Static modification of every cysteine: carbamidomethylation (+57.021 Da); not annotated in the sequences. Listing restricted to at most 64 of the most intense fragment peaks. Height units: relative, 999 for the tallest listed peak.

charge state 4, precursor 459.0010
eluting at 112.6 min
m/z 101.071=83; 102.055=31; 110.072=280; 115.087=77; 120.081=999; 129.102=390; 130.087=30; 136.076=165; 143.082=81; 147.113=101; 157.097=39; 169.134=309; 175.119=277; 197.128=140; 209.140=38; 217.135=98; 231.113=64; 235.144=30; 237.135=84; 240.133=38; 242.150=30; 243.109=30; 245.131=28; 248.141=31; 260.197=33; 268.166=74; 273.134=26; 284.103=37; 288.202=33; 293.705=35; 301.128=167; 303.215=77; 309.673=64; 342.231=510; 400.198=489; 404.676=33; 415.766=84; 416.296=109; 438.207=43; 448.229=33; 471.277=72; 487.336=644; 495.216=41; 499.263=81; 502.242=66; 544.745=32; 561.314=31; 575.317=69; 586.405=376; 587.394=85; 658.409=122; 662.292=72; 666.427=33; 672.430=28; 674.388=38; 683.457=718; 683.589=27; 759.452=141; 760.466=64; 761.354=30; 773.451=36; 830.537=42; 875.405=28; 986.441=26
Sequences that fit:
1. VYHVFDNQFPVAIKR (0.99)
PTMs: none; Elemental formula: C87H129N23O21; Calculated monoisotopic mass: 1831.9733 Da; Mass error: +0.8 ppm; Intensity explained: 75%; Bond coverage: 11 of 14; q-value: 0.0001; Residues the ladder does not order: V1-H3, F5-D6
Assigned peaks: 120.081 -> immonium F | 683.457 -> y6 | 487.336 -> y4 | 342.231 -> y6(2+) | 400.198 -> b3 | 586.405 -> y5 | 169.134 -> int PV-28 | 110.072 -> immonium H | 175.119 -> y1 | 301.128 -> int YH | 136.076 -> immonium Y | 197.128 -> int PV | 416.296 -> y3 | 415.766 -> y7(2+) | 237.135 -> int HV | 101.071 -> immonium Q | 499.263 -> b4 | 303.215 -> y2 | 268.166 -> int PVA | 471.277 -> y8-17(2+) | 502.242 -> b8(2+) | 438.207 -> b7(2+) | 209.140 -> int HV-28 | 293.705 -> y5(2+) | 666.427 -> y6-17 | 235.144 -> a2 | 761.354 -> b6 | 243.109 -> int NQ | 875.405 -> b7 | 245.131 -> b2-18 | 273.134 -> int YH-28 | 986.441 -> b8-17

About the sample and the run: Protease: trypsin. Data were collected on Q Exactive.